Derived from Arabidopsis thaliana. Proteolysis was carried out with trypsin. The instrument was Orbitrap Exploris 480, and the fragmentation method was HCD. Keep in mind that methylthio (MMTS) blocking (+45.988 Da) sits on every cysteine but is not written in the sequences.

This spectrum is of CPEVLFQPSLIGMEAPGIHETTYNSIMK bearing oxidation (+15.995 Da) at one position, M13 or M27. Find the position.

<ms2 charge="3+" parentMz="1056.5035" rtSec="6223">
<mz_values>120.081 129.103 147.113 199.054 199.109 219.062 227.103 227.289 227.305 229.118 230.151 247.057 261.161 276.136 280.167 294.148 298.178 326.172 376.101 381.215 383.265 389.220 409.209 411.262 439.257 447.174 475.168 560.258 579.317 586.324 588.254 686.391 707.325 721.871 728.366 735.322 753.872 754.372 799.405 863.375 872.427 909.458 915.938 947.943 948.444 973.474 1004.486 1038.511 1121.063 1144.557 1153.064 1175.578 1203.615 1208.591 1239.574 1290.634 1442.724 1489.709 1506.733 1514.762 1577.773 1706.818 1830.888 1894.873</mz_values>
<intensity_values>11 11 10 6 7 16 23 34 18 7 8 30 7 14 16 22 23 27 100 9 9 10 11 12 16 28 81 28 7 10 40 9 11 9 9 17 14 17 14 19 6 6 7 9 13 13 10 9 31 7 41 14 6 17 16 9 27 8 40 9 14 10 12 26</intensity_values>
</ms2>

The residue carrying it is M27: CPEVLFQPSLIGMEAPGIHETTYNSIM[Oxidation]K. Supporting ion data: y2+ at 294.148, y10+ at 1239.574 and y13+ at 1506.733. Fit: M27, not M13.

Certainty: 0.99
Assigned peaks: imm(F) (120.081) | y1-H2O+ (129.103) | y1+ (147.113) | internal PE-CO (199.109) | a2+ (219.062) | internal PE (227.103) | internal EV (229.118) | y2-CH4SO+ (230.151) | b2+ (247.057) | internal LF (261.161) | y2-H2O+ (276.136) | internal PSL-H2O (280.167) | y2+ (294.148) | internal PSL (298.178) | internal PEV (326.172) | b3+ (376.101) | internal LFQ (389.220) | internal PSLI (411.262) | internal PEVL (439.257) | a4+ (447.174) | b4+ (475.168) | a5+ (560.258) | internal PEVLF (586.324) | b5+ (588.254) | a6+ (707.325) | y13-CH4SO++ (721.871) | b6+ (735.322) | y13++ (753.872) | y13++ iso1 (754.372) | b7+ (863.375) | y7+ (872.427) | y17-CH4SO++ (915.938) | y17++ (947.943) | y17++ iso1 (948.444) | y8+ (973.474) | y18++ (1004.486) | y9-CH4SO+ (1038.511) | y21-CH4SO++ (1121.063) | y21-NH3++ (1144.557) | y21++ (1153.064) | y10-CH4SO+ (1175.578) | y22-NH3++ (1208.591) | y10+ (1239.574) | y23++ (1290.634) | y13-CH4SO+ (1442.724) | y13-NH3+ (1489.709) | y13+ (1506.733) | y14+ (1577.773) | y15+ (1706.818) | y17-CH4SO+ (1830.888) | y17+ (1894.873)